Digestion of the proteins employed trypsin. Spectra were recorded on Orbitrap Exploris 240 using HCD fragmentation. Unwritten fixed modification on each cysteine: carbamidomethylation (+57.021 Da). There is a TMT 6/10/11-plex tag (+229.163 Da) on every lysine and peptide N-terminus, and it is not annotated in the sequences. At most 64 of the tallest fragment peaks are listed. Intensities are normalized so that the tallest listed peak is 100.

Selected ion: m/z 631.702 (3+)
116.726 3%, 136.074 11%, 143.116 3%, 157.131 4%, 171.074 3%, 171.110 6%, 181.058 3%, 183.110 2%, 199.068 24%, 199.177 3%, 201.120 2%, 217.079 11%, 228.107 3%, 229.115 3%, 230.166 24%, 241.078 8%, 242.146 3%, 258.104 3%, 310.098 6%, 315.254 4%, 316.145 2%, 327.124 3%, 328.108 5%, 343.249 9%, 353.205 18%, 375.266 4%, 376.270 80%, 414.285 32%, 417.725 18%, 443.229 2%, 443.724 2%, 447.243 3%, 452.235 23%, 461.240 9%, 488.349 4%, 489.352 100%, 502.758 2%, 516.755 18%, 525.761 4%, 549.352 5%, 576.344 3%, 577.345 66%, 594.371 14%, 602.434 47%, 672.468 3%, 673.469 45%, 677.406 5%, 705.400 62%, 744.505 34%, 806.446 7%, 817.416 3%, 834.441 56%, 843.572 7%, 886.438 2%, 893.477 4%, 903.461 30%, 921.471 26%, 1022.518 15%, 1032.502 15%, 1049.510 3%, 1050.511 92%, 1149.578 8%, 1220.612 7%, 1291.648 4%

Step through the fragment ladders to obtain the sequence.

The neutral mass is 1892.084 Da for the 3+ precursor at m/z 631.702.

y ions, from the C-terminus, starting at water plus a proton (19.018):
y1 376.270: +357.252 = K(+229.16)
y2 489.352: +113.082 = L/I
y3 602.434: +113.082 = L/I
y4 673.469: +71.035 = A
y5 744.505: +71.036 = A
y6 843.572: +99.067 = V
Last y -> MH+ (whole peptide): 1049.52 = a stretch of undetermined residues

b ions read from the N-terminal end; the starting point is a proton (1.007):
b1 343.249: +342.242 = L/I with the terminal +229.16
b2 414.285: +71.036 = A
b3 577.345: +163.060 = Y
b4 705.400: +128.055 = Q
b5 834.441: +129.041 = E
b6 921.471: +87.030 = S
b7 1050.511: +129.040 = E
b8 1149.578: +99.067 = V
b9 1220.612: +71.034 = A
b10 1291.648: +71.036 = A
From the end of the b ladder to the whole peptide (MH+, less water): 583.43 = a stretch of undetermined residues

Matched to LAYQESEVAALLK, 1892.102 Da calc. Caveat: nothing in these steps tells L from I.

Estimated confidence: 0.99
Peak annotations: 136.07 Imm-Y, 143.12 internal VA-CO, 171.11 internal VA, 199.07 internal ES-H2O, 201.12 internal EV-CO, 217.08 internal ES, 229.12 internal EV, 230.17 whole tag, 242.15 internal VAA, 258.10 internal QE, 315.25 a1, 316.15 internal SEV, 343.25 b1, 376.27 y1, 414.29 b2, 489.35 y2, 549.35 a3, 577.35 b3, 602.43 y3, 673.47 y4, 677.41 a4, 705.40 b4, 744.51 y5, 806.45 a5, 817.42 b5-NH3, 834.44 b5, 843.57 y6, 893.48 a6, 903.46 b6-H2O, 921.47 b6, 1022.52 a7, 1032.50 b7-H2O, 1050.51 b7, 1149.58 b8, 1220.61 b9, 1291.65 b10